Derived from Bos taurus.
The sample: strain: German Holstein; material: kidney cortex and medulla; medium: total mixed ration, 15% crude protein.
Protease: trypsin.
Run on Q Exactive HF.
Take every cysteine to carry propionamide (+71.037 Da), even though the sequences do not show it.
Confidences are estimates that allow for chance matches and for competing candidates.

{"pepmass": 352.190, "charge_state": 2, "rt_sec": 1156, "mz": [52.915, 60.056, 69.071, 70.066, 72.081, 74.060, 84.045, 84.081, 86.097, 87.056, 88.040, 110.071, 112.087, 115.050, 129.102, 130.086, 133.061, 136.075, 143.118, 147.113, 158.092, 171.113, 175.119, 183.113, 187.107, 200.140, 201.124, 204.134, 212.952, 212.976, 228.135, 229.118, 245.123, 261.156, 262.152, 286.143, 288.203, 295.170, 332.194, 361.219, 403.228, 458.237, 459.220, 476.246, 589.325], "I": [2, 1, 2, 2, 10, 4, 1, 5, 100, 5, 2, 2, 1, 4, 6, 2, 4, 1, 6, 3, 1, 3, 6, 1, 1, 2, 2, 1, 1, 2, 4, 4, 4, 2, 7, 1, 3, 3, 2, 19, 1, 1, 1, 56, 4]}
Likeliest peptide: GGIDVSR
Chance of being right: 98%
Mods: none | Bond coverage: 5 of 6 | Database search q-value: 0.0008 | Order not shown by the fragments: none
Ion assignments:
| m/z | ion |
|---|---|
| 72.081 | Imm-V |
| 86.097 | Imm-L/I |
| 87.056 | a2 |
| 88.040 | Imm-D |
| 112.087 | Imm-R-NH3 |
| 115.050 | b2 |
| 143.118 | GI-CO internal |
| 158.092 | y1-NH3 |
| 171.113 | GI internal |
| 175.119 | y1 |
| 187.107 | VS internal |
| 200.140 | a3 |
| 201.124 | ID-CO internal |
| 228.135 | b3 |
| 229.118 | ID internal |
| 245.123 | y2-NH3 |
| 262.152 | y2 |
| 295.170 | y5++ |
| 361.219 | y3 |
| 458.237 | y4-H2O |
| 459.220 | y4-NH3 |
| 476.246 | y4 |
| 589.325 | y5 |